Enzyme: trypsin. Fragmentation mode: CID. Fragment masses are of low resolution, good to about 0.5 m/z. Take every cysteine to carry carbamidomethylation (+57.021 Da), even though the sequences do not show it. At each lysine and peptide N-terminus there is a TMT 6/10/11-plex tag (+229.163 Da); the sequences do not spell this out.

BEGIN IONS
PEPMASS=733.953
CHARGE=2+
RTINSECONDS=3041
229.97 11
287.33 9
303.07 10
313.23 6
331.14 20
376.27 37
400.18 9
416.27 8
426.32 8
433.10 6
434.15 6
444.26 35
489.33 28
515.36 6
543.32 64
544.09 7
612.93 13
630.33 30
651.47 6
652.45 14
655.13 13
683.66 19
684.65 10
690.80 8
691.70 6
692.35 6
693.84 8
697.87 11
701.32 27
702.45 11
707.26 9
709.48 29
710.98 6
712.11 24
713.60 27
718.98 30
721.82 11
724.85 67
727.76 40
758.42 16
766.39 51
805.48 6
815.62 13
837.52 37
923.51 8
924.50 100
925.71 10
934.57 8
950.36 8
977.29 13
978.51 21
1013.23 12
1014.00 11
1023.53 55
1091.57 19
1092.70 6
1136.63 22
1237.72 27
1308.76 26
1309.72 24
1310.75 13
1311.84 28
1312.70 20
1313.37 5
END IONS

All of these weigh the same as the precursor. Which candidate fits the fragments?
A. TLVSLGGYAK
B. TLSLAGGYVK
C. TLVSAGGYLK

C fits best. The b and y ions that match come to 11 for A, 6 for B and 18 for C.

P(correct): 0.99
Identified fragments: a1+ = 303.07 | b1+ = 331.14 | y1+ = 376.27 | a2+ = 416.27 | b2-H2O+ = 426.32 | b2+ = 444.26 | y2+ = 489.33 | a3+ = 515.36 | b3+ = 543.32 | b4+ = 630.33 | y3+ = 652.45 | y4-NH3+ = 692.35 | b5+ = 701.32 | b5+ isotope = 702.45 | y4+ = 709.48 | prec-H2O++ = 724.85 | b6+ = 758.42 | y5+ = 766.39 | y6+ = 837.52 | y7+ = 924.50 | b8+ = 978.51 | y8+ = 1023.53 | b9+ = 1091.57 | b9+ isotope = 1092.70 | y9+ = 1136.63